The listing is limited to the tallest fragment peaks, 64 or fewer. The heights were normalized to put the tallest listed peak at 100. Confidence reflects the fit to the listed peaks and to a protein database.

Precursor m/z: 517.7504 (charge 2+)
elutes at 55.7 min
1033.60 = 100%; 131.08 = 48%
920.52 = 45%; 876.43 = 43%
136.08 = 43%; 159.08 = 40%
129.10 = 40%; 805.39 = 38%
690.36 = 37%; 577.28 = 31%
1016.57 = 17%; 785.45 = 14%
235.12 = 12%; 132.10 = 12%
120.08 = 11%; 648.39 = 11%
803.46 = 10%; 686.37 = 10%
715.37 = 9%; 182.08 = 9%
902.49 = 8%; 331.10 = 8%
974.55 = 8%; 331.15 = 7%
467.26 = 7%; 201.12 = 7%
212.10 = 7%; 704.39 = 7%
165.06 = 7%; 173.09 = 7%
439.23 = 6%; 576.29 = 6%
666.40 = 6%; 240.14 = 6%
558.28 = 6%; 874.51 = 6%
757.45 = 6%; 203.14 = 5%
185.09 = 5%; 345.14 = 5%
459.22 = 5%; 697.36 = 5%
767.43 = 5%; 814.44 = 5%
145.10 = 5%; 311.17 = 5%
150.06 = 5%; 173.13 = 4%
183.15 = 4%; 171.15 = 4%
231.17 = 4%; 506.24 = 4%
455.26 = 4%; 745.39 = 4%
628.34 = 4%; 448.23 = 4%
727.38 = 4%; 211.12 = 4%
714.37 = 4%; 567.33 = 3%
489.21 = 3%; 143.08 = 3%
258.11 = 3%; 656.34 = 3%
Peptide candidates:
* SAADIARAEM (very strong)
Chemical formula: C41H71N13O16S
Error: +0.0 ppm
Protein match: Laminin subunit beta-1 (LAMB1, P07942)
Position in protein: 1564-1573
Species: Homo sapiens
Observed mass: 1033.486 Da
Residues the ladder does not order: S1-A2, R7-E9
Peak annotations:
  150.06 y1
  506.24 y4
  577.28 y5
  690.36 y6
  805.39 y7
  876.43 y8
  159.08 b2
  345.14 b4
  489.21 y4-NH3
  212.10 b3-H2O
  131.08 a2
  258.11 internal AAD

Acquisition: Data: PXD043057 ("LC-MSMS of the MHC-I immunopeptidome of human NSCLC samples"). In terms of species, the sample is from Homo sapiens. Sample details: material: lung tumor tissue; clinical group: non-small cell lung carcinoma; extract: MHC class I immunoprecipitation (W6/32), eluted peptides. Data were acquired on peptides that had not been treated with a protease. Analysis was carried out on orbitrap.